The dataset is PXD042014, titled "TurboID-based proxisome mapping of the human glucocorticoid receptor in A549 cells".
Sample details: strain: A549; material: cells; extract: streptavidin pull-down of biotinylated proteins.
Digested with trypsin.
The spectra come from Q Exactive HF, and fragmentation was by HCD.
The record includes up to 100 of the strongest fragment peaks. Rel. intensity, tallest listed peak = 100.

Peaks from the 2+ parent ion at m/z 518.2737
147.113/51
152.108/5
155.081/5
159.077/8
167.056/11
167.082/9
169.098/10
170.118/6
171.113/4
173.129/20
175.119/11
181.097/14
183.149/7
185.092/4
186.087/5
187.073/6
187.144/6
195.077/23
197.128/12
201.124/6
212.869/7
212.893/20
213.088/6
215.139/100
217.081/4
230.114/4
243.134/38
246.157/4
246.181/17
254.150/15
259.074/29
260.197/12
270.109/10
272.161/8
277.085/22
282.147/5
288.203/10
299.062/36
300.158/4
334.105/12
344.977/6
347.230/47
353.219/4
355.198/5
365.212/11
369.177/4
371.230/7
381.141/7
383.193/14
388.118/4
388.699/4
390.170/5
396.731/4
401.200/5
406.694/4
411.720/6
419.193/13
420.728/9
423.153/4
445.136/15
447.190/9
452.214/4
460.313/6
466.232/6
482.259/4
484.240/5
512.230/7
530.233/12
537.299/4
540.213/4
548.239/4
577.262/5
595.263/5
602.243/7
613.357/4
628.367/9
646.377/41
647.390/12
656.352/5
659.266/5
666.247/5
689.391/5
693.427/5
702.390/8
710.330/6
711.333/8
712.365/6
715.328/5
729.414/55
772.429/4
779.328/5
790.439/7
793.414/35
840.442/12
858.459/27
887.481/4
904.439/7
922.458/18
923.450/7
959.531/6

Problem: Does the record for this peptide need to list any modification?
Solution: Yes; oxidation on M3.

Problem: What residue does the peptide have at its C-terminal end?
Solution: Lysine (K).

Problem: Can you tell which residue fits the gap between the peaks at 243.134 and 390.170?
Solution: Here the gap is 147.036, a match for methionine (M) with oxidation with its residue mass of 147.035.

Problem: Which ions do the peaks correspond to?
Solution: y1 at 147.113; a2 at 215.139; b2 at 243.134; y2 at 246.181; GIT-H2O internal at 254.150; GIT internal at 272.161; EGI-H2O internal at 282.147; EGI internal at 300.158; M[+15.9949]EG internal at 334.105; y3 at 347.230; GITV internal at 371.230; y7-NH3^2+ at 388.699; b3 at 390.170; EGIT internal at 401.200; M[+15.9949]EGI internal at 447.190; y4 at 460.313; y6-H2O at 628.367; y6 at 646.377; y7-CH4SO at 729.414; y7 at 793.414; y8-CH4SO at 858.459; y8-H2O at 904.439; y8 at 922.458

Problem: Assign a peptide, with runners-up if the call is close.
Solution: LEM[+15.9949]EGITVK [99%]

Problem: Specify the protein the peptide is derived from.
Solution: Probable ATP-dependent RNA helicase DDX46 (DDX46, Q7L014), residues 355 to 363.

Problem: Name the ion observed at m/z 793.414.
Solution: m/z 793.414 is identified as y7, representing the last 7 residues (MEGITVK), charge 1+.